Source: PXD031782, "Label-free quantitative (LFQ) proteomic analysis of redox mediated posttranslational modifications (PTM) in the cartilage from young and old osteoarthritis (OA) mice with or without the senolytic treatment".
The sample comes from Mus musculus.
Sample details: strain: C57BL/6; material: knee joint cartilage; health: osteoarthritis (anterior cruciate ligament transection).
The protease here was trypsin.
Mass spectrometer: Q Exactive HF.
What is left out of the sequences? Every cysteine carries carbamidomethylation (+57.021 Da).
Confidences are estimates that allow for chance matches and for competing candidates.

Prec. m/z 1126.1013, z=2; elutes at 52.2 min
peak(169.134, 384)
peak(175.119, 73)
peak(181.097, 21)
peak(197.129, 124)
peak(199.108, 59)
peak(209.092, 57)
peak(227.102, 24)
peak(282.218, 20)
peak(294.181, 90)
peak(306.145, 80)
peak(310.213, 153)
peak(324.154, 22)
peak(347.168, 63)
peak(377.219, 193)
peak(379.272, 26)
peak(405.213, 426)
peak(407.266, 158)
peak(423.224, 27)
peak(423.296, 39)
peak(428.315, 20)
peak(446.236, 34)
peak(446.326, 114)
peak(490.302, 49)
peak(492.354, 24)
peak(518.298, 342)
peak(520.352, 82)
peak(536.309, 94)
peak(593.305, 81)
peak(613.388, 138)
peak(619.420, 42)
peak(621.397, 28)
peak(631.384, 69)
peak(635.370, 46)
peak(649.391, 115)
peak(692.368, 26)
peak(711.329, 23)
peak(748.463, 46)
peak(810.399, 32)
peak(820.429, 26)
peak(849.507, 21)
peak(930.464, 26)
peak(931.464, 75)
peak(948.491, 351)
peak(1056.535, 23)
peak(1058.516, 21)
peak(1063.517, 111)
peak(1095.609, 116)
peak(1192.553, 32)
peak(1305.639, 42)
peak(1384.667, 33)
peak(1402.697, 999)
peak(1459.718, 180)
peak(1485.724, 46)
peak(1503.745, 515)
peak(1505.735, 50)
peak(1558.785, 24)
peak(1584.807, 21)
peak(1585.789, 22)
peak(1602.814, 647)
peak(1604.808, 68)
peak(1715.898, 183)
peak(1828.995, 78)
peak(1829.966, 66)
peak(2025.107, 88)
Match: EPPVLIVTPLEDQQVFVGDR (confidence 99%)
Mods: none; Calculated monoisotopic mass: 2250.1896 Da; Error: -0.7 ppm; Share of listed intensity explained: 82%; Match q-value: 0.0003; From protein: Myosin-binding protein C, fast-type (Mybpc2, Q5XKE0); Protein positions: 338-357; Observed mass: 2250.188 Da; Order not shown by the fragments: E1-P2, G18-D19
Peak identities:
peak(169.134, 384) [int PV-28]
peak(175.119, 73) [y_1]
peak(181.097, 21) [unassigned]
peak(197.129, 124) [int PV]
peak(199.108, 59) [a_2]
peak(209.092, 57) [b_2-18]
peak(227.102, 24) [b_2]
peak(282.218, 20) [unassigned]
peak(294.181, 90) [int PPV]
peak(306.145, 80) [b_3-18]
peak(310.213, 153) [int PVL]
peak(324.154, 22) [b_3]
peak(347.168, 63) [y_3]
peak(377.219, 193) [unassigned]
peak(379.272, 26) [unassigned]
peak(405.213, 426) [b_4-18]
peak(407.266, 158) [int PPVL]
peak(423.224, 27) [b_4]
peak(423.296, 39) [int PVLI]
peak(428.315, 20) [unassigned]
peak(446.236, 34) [y_4]
peak(446.326, 114) [unassigned]
peak(490.302, 49) [unassigned]
peak(492.354, 24) [unassigned]
peak(518.298, 342) [b_5-18]
peak(520.352, 82) [int PPVLI]
peak(536.309, 94) [b_5]
peak(593.305, 81) [y_5]
peak(613.388, 138) [unassigned]
peak(619.420, 42) [int PPVLIV]
peak(621.397, 28) [a_6]
peak(631.384, 69) [b_6-18]
peak(635.370, 46) [unassigned]
peak(649.391, 115) [b_6]
peak(692.368, 26) [y_6]
peak(711.329, 23) [int PLEDQQ]
peak(748.463, 46) [b_7]
peak(810.399, 32) [unassigned]
peak(820.429, 26) [y_7]
peak(849.507, 21) [b_8]
peak(930.464, 26) [unassigned]
peak(931.464, 75) [y_8-17]
peak(948.491, 351) [y_8]
peak(1056.535, 23) [unassigned]
peak(1058.516, 21) [unassigned]
peak(1063.517, 111) [y_9]
peak(1095.609, 116) [unassigned]
peak(1192.553, 32) [y_10]
peak(1305.639, 42) [y_11]
peak(1384.667, 33) [unassigned]
peak(1402.697, 999) [y_12]
peak(1459.718, 180) [unassigned]
peak(1485.724, 46) [y_13-18]
peak(1503.745, 515) [y_13]
peak(1505.735, 50) [unassigned]
peak(1558.785, 24) [unassigned]
peak(1584.807, 21) [y_14-18]
peak(1585.789, 22) [y_14-17]
peak(1602.814, 647) [y_14]
peak(1604.808, 68) [unassigned]
peak(1715.898, 183) [y_15]
peak(1828.995, 78) [y_16]
peak(1829.966, 66) [unassigned]
peak(2025.107, 88) [y_18]